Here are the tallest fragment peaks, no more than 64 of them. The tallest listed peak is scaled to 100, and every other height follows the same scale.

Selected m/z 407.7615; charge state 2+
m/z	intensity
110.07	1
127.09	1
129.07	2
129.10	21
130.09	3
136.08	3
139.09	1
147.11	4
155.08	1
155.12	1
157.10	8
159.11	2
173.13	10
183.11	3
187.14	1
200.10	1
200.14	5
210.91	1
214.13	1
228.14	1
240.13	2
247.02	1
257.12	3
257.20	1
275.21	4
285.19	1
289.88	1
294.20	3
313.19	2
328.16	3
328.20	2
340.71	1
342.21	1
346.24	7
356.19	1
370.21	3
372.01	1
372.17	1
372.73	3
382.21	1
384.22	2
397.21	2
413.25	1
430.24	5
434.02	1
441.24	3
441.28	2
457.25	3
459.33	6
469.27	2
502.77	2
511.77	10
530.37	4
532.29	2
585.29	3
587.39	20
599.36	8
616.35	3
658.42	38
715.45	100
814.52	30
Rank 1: VGAGAIAKK (almost certain, 99%)
Formula: C36H67N11O10 | Precursor mass error: +1.5 ppm | Protein: Vacuolar-sorting protein SNF8 (SNF8, Q96H20) | Taxon: Homo sapiens | Measured neutral mass: 813.508 Da
What each peak is:
mz,ion
129.07,internal GA
129.10,a2
130.09,y1-NH3
139.09,b2-H2O
147.11,y1
157.10,b2
200.10,internal AGA
200.14,a3
228.14,b3
257.12,internal GAGA
257.20,y2-H2O
275.21,y2
294.20,y6++
313.19,internal AGAI
328.20,a5
346.24,y3
356.19,b5
441.28,a6
459.33,y4
469.27,b6
530.37,y5
587.39,y6
658.42,y7
715.45,y8
814.52,precursor

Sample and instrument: Organism of origin: Homo sapiens. Experimental condition: material: primary tumor tissue (colon); clinical group: gastrointestinal stromal tumor; extract: HLA class I peptides (W6/32 immunoprecipitation). Enzyme: none (no digestion step). The mass spectrometer used for acquisition was Orbitrap Ascend.